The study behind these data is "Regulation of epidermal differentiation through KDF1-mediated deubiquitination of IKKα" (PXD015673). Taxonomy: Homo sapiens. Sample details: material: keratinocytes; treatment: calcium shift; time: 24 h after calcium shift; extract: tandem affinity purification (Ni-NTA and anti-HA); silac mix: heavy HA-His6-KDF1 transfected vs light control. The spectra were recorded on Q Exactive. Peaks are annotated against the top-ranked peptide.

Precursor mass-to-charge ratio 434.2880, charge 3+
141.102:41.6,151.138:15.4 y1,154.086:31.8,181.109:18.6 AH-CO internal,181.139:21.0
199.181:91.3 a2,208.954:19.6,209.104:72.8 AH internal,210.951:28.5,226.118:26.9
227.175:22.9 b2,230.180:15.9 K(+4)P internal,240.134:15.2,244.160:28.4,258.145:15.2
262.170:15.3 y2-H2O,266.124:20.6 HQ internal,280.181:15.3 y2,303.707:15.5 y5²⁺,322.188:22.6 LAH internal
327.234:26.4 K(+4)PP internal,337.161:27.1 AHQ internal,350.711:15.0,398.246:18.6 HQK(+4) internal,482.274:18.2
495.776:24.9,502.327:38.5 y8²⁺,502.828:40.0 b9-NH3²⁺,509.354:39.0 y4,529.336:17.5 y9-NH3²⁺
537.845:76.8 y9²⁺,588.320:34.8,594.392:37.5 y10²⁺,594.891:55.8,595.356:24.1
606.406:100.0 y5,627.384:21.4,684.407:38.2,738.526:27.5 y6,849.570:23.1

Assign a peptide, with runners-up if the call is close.
LLAHQK(+4)PPK(+4)EK(+4)
Probability: 99%

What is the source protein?
ATP-dependent 6-phosphofructokinase, liver type (PFKL, P17858), residues 387 to 397.

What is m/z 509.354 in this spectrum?
m/z 509.354 is y4: the last 4 residues (PKEK), charge 1+.